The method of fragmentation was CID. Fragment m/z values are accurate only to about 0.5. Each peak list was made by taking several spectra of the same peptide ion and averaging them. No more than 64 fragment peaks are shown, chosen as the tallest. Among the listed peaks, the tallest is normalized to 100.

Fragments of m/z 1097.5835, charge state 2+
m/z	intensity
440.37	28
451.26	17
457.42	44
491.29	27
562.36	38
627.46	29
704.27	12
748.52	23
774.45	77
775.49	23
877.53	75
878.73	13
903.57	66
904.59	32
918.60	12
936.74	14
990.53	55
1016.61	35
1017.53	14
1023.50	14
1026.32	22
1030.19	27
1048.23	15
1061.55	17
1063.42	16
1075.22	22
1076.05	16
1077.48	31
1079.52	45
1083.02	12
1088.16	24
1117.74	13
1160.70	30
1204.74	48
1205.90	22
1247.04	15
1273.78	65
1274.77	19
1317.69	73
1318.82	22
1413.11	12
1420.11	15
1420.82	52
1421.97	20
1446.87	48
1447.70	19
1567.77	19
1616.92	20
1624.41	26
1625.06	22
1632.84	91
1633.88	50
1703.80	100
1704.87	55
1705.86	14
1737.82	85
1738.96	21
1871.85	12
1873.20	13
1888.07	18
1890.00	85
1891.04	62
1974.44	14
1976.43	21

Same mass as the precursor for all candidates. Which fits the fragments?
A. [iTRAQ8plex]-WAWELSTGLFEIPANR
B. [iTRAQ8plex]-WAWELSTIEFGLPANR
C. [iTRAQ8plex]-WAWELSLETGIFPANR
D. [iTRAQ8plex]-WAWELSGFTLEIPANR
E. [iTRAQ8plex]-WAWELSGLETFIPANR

B - [iTRAQ8plex]-WAWELSTIEFGLPANR.

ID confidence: 99%
Ion assignments: 440.37 [y4-17], 457.42 [y4], 491.29 [b1], 562.36 [b2], 627.46 [y6], 748.52 [b3], 774.45 [y7], 775.49 [y7 isotope], 877.53 [b4], 903.57 [y8], 904.59 [y8 isotope], 990.53 [b5], 1016.61 [y9], 1017.53 [y9 isotope], 1077.48 [b6], 1117.74 [y10], 1160.70 [b7-18], 1204.74 [y11], 1205.90 [y11 isotope], 1273.78 [b8-18], 1274.77 [b8-18 isotope], 1317.69 [y12], 1318.82 [y12 isotope], 1420.82 [b9], 1421.97 [b9 isotope], 1446.87 [y13], 1447.70 [y13 isotope], 1567.77 [b10], 1625.06 [b11], 1632.84 [y14], 1633.88 [y14 isotope], 1703.80 [y15], 1704.87 [y15 isotope], 1737.82 [b12], 1738.96 [b12 isotope], 1888.07 [b14-18]